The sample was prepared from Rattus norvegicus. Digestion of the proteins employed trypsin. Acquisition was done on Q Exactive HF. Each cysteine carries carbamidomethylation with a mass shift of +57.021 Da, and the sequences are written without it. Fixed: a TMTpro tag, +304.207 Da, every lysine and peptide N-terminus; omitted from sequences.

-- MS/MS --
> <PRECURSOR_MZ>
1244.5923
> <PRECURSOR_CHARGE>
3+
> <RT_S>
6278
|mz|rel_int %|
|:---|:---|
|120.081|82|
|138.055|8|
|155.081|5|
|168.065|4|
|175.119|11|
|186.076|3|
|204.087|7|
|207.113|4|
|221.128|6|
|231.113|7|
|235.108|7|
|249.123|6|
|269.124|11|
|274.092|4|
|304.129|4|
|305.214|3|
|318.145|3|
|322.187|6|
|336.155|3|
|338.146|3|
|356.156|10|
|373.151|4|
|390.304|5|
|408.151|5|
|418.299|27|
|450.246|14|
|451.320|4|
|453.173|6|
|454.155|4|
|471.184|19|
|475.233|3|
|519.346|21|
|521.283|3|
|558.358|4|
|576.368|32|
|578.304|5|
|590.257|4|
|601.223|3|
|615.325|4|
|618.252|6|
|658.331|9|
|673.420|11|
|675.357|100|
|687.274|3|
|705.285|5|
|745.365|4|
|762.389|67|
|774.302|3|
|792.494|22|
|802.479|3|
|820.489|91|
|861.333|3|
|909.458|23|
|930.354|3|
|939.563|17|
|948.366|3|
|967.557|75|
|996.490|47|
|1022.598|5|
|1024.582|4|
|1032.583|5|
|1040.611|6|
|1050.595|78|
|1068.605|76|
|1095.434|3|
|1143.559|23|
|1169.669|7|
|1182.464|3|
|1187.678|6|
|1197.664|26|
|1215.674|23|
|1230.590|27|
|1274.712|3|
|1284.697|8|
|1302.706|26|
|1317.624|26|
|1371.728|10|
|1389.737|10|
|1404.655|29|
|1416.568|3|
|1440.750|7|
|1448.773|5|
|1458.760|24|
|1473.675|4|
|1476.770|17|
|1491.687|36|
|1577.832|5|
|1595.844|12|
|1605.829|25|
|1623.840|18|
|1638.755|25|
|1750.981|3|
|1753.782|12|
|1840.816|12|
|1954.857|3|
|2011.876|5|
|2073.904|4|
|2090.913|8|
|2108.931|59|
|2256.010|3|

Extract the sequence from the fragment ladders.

The neutral mass is 3730.755 Da for the 3+ precursor at m/z 1244.5923.

y series read C-terminus first; origin at water plus a proton (19.018):
y1 175.119: +156.101 = R
y2 322.187: +147.068 = F
y ion 450.246: +128.059 = a gap that may be Q, or A + G (this step gives no order)
y ion 521.283: +71.037 = A
y ion 578.304: +57.021 = G
y ion 675.357: +97.053 = P
y ion 762.389: +87.032 = S
y ion 909.458: +147.069 = F
y ion 996.490: +87.032 = S
y ion 1143.559: +147.069 = F
y ion 1230.590: +87.031 = S
y ion 1317.624: +87.034 = S
y ion 1404.655: +87.031 = S
y ion 1491.687: +87.032 = S
y ion 1638.755: +147.068 = F
y ion 1753.782: +115.027 = D
y ion 1840.816: +87.034 = S
y ion 1954.857: +114.041 = N
y ion 2011.876: +57.019 = G
y ion 2108.931: +97.055 = P
y ion 2256.010: +147.079 = F
Last y ion to whole peptide (MH+): 1475.75 = an unresolved gap

Starting from a proton (1.007), the b series reads from the N-terminus:
b1 418.299: +417.292 = L/I with the terminal +304.21
b2 519.346: +101.047 = T
b3 576.368: +57.022 = G
b4 673.420: +97.052 = P
b5 820.489: +147.069 = F
b6 967.557: +147.068 = F
b7 1068.605: +101.048 = T
b8 1215.674: +147.069 = F
b9 1302.706: +87.032 = S
b10 1389.737: +87.031 = S
b11 1476.770: +87.033 = S
b12 1623.840: +147.070 = F

The steps fix LTGPFFTFSSSFPGNSDFSSSSFSFSPGA<gap 128.059>FR, where a mass stands for residues that they leave open. L stands for leucine or isoleucine, which have the same mass.

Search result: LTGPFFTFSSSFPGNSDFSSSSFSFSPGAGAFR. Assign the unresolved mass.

GA accounts for the 128.059 gap (calc. 128.059).
Calculated mass 3730.754 Da; observed 3730.755 Da.

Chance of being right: 0.99
Fragment assignments: y7 (675.357), b5 (820.489), immonium F (120.081), b7-H2O (1050.595), b7 (1068.605), b6 (967.557), y8 (762.389), y21 (2108.931), y10 (996.490), y15 (1491.687), b3 (576.368), y14 (1404.655), y12 (1230.590), b1 (418.299), y13 (1317.624), b9 (1302.706), b8-H2O (1197.664), y16 (1638.755), b12-H2O (1605.829), b11-H2O (1458.760), y11 (1143.559), y9 (909.458), b8 (1215.674), a5 (792.494), b2 (519.346), internal-PGNSD (471.184), b12 (1623.840), a6 (939.563), b11 (1476.770), y4 (450.246), y18 (1840.816), a12 (1595.844), y17 (1753.782), y1 (175.119), b4 (673.420), internal-PGN (269.124), b10 (1389.737), internal-PGNS (356.156), b10-H2O (1371.728), y7-NH3 (658.331), b9-H2O (1284.697), y21-H2O (2090.913), internal-FT-H2O (231.113), internal-FS (235.108), internal-FT (249.123), internal-PGNSDF (618.252), y2 (322.187), a7 (1040.611), a8 (1187.678), internal-FT-CO (221.128), internal-GP (155.081), a11 (1448.773), a1 (390.304), y6 (578.304), y20 (2011.876), b3-H2O (558.358), internal-FS-CO (207.113), y8-NH3 (745.365), y15-H2O (1473.675), internal-TFS (336.155), internal-TFS-H2O (318.145), y19 (1954.857), cleaved tag (305.214), b5-H2O (802.479), y22 (2256.010), a9 (1274.712), y5 (521.283)